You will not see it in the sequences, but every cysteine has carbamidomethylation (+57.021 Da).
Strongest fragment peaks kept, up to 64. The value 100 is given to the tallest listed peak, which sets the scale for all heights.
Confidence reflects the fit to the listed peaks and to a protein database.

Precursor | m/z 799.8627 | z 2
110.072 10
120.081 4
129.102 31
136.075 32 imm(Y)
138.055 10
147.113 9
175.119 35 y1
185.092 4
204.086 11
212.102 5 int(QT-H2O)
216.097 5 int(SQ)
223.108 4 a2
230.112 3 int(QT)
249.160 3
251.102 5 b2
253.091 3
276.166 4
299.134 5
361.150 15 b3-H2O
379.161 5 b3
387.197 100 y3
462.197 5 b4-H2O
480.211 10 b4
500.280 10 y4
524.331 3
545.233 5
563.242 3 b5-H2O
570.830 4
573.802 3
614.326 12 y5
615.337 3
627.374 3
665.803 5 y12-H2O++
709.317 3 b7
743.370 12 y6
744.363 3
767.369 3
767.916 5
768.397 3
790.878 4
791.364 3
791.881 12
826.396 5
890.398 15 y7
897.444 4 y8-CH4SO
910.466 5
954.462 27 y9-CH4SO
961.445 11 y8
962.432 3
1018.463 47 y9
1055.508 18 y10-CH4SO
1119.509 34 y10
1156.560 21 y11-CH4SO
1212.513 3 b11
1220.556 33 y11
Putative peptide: YSQTTGAM(+15.99)ENIPDR
Conf.: 0.99
PTMs: oxidation on M8; Calculated mass: 1597.7042 Da; Mass error: +4.1 ppm; Explained intensity: 75%; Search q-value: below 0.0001; Protein match: CD109 antigen (A0A7M7QNJ2); Position in protein: 359-372; Organism: Nasonia vitripennis; Stretches of unproven order: Y1-S2, P12-D13

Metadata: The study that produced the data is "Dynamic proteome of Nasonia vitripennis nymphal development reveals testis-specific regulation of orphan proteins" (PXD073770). The sample analysed here came from Nasonia vitripennis. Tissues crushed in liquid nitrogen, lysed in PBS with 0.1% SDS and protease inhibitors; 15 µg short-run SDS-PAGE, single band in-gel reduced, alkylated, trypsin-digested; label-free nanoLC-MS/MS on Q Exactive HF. The proteins underwent trypsin digestion. Analysis was carried out on Q Exactive HF.